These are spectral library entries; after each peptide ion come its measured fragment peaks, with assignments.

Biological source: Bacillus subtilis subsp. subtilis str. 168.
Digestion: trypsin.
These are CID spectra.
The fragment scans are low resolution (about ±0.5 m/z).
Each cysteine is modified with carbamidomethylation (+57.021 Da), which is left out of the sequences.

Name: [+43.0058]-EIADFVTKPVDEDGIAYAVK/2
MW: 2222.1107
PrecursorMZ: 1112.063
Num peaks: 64
417.26 9
472.28 15 b4
551.29 8 y5
602.27 8 b5-NH3
683.25 9
701.43 19 b6-NH3
721.45 31 y7
745.49 13
755.55 7
776.59 8
778.57 7
780.79 8
796.87 9
807.36 9
839.44 8
842.35 7
872.44 9
876.51 7 y16 2+
878.56 20
925.48 8
965.67 28 y9
966.67 8 y9 13C
976.08 8
980.94 9
1020.45 11
1025.85 12
1026.60 8 b9-H2O
1038.69 8
1052.46 11
1069.61 16
1072.60 17
1080.85 11
1082.53 36
1083.59 8
1086.18 9
1090.81 100
1091.71 18
1095.37 17
1209.73 13
1258.76 14 b11
1260.96 8
1276.73 92 y12
1277.74 45 y12 13C
1278.56 15
1327.89 14
1346.70 8
1353.97 7
1372.08 12
1404.98 10 y13
1410.91 69
1411.86 21
1503.32 10
1503.95 16
1505.88 24 y14
1506.93 17 y14 13C
1507.85 12
1509.91 35
1510.91 29
1538.47 12
1561.23 12
1616.62 7
1752.98 9
1829.90 8
1914.22 8
Reliability: high, 85%

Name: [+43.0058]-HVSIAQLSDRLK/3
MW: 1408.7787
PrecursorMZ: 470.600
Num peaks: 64
181.11 2 b1
208.68 4
266.97 6
280.19 2 b2
309.83 4
328.84 2
350.23 3
366.30 6
375.28 3
388.04 3
392.40 2
393.28 2
410.44 2
421.41 4
427.32 3
428.46 5
429.41 3
430.46 2
431.66 2
437.32 2
440.38 3
448.52 3
449.54 5
450.56 6
452.22 3
453.15 4
455.59 8
456.43 100
458.16 4
459.17 30
460.61 4
461.48 10
462.38 3
464.45 2
508.39 2
522.63 7
531.44 5 y4
532.49 4
534.39 2
551.25 3
552.35 3
553.57 2
554.36 2
565.98 21 y10 2+
567.19 2
569.45 3
582.14 3
597.21 2
598.11 3
610.11 3
611.01 3
615.51 31 y11 2+
618.45 12 y5
619.49 3 y5 13C
623.27 5
624.09 4
636.41 3
648.64 3
661.48 3
662.45 6
679.27 4
696.14 2
731.61 6 y6
775.58 2
Reliability: high, 85%

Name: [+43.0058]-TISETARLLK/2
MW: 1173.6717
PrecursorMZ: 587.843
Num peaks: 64
240.09 11
289.25 9
329.36 7
343.24 6
375.30 6
401.81 8
414.39 10
415.49 6
456.42 7 b4-H2O
458.33 7 b8 2+
459.38 28 y8 2+
472.48 7
473.37 6
488.30 11
493.34 8
516.06 16 y9 2+
529.57 10 y4
530.48 10
544.33 9
545.39 16
556.74 11
557.56 14
558.58 7
561.51 10
566.25 100
566.93 37
567.93 6
569.63 21
570.46 18
571.39 6
572.96 28
573.77 8
575.71 15
578.71 43 prec-H2O 2+
579.49 78
631.51 6
668.43 7
686.33 8
701.60 23 y6
702.56 9 y6 13C
726.06 7
730.60 11
731.62 12
737.89 6
744.77 6
759.55 6
760.59 13
771.70 6
799.46 7
802.50 18 b7
830.58 13 y7
831.55 14
886.51 28
899.75 6 y8-H2O
915.54 30 b8
916.61 9 b8 13C
917.73 28 y8
918.72 11 y8 13C
961.57 6
985.58 29
1011.77 6 b9-NH3
1027.61 7
1028.70 30 b9
1029.74 15 b9 13C
Reliability: high, 90%

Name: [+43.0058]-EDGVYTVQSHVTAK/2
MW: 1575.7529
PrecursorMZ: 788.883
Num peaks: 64
319.26 6 y3
345.04 15 b3
346.13 7
381.17 7
425.13 7
444.17 21 b4
476.81 6
485.64 7
510.26 7
524.32 12
525.31 17
526.42 7
527.34 14
542.42 8
567.47 13 y10 2+
599.43 6
607.19 6 b5
624.55 20
641.40 8
642.39 17 y6
643.69 6
645.47 24 y12 2+
656.46 6
658.62 8
667.45 8
679.23 11
690.43 10 b6-H2O
702.92 19 y13 2+
703.58 11
705.98 10
714.57 11
720.20 6
728.47 10
729.39 6
734.97 9
736.55 11
737.75 6
743.55 6
744.63 10
745.55 39
746.50 25
748.97 6
751.66 7
753.56 14 y7-NH3
756.10 6
758.62 36
767.19 81
768.07 26
769.26 9
770.53 75 y7
771.55 100
772.53 20
779.83 21 prec-H2O 2+
780.85 11
860.28 7
869.61 14 y8
870.65 6 y8 13C
946.55 8
969.95 8
970.76 28 y9
971.67 20 y9 13C
1133.75 52 y10
1134.77 28 y10 13C
1258.70 6 b11
Reliability: high, 90%